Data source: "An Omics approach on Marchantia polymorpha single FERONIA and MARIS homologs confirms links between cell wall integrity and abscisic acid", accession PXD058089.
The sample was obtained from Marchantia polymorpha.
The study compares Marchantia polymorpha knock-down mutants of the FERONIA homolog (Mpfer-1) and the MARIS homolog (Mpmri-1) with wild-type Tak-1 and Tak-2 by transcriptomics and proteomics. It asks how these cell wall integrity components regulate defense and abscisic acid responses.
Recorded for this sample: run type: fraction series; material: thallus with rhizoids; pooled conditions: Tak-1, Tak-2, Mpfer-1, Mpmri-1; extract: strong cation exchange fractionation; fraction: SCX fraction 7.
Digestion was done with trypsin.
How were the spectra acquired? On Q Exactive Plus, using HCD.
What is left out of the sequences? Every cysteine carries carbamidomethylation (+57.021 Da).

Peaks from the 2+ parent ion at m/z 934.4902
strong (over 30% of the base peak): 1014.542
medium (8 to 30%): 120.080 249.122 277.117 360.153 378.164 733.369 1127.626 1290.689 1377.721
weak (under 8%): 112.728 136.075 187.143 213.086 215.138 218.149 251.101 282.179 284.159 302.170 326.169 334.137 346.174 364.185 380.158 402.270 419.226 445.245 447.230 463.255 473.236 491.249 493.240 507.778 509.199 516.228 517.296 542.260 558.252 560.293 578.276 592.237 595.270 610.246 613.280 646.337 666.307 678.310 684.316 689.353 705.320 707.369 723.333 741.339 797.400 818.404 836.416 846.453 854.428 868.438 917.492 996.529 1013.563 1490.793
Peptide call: FETLSYLPALSQ[+0.9840]DALAK
Reliability: very high
Alternative assignments: n/a
PTMs: deamidation on Q12
Calculated monoisotopic mass: 1866.9615 Da
Bonds covered: 13 of 16
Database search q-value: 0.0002
Neutral mass: 1866.966 Da
Order not fixed by the main ion series: F1-E2, A14-L15, A16-K17
Assigned peaks: 218.149 (y2+), 402.270 (y4+), 517.296 (y5+), 646.337 (y6+), 733.369 (y7+), 846.453 (y8+), 917.492 (y9+), 1014.542 (y10+), 507.778 (y10++), 1127.626 (y11+), 1290.689 (y12+), 1377.721 (y13+), 1490.793 (y14+), 277.117 (b2+), 378.164 (b3+), 491.249 (b4+), 578.276 (b5+), 741.339 (b6+), 854.428 (b7+), 996.529 (y10-H2O+), 360.153 (b3-H2O+), 473.236 (b4-H2O+), 723.333 (b6-H2O+), 836.416 (b7-H2O+), 249.122 (a2+), 463.255 (a4+), 187.143 (int. TL-CO), 215.138 (int. TL), 251.101 (int. SY), 282.179 (int. LPA), 284.159 (int. TLS-H2O), 302.170 (int. TLS), 346.174 (int. LSY-H2O), 364.185 (int. LSY), 445.245 (int. YLPA), 613.280 (int. PALSQ[+0.9840]D), 120.080 (imm. F), 136.075 (imm. Y)